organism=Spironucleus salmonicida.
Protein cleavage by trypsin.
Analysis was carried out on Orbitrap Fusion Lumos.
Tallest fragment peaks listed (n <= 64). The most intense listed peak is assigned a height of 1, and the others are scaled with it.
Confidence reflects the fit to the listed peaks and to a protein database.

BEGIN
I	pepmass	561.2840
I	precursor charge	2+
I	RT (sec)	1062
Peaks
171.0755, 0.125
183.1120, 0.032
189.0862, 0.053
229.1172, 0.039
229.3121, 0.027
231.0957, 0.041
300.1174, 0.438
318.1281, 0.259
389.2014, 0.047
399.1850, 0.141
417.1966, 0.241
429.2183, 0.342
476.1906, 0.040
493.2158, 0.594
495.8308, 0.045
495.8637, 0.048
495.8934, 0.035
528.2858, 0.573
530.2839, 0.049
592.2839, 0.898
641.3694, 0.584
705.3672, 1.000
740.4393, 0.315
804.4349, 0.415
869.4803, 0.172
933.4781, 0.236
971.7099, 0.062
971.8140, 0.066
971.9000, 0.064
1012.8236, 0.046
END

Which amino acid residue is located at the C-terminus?
R, arginine.

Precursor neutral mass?
M = (m/z − 1.00728) × 2 = 1120.553 Da.

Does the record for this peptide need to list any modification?
Modified: yes (oxidation on M8).

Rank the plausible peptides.
STEVIVGM(+15.99)NR (prob. 0.99)

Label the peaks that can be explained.
705.3672 [y6], 592.2839 [y5], 493.2158 [y4], 641.3694 [y6-CH4SO], 528.2858 [y5-CH4SO], 300.1174 [b3-H2O], 804.4349 [y7], 429.2183 [y4-CH4SO], 740.4393 [y7-CH4SO], 318.1281 [b3], 417.1966 [b4], 933.4781 [y8], 869.4803 [y8-CH4SO], 399.1850 [b4-H2O], 171.0755 [b2-H2O], 189.0862 [b2], 530.2839 [b5], 389.2014 [a4], 231.0957 [int(TE)], 476.1906 [y4-NH3], 229.1172 [int(EV)]

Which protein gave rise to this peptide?
Acetyl-CoA synthetase (SS50377_17557, K7R1J6), residues 600 to 609.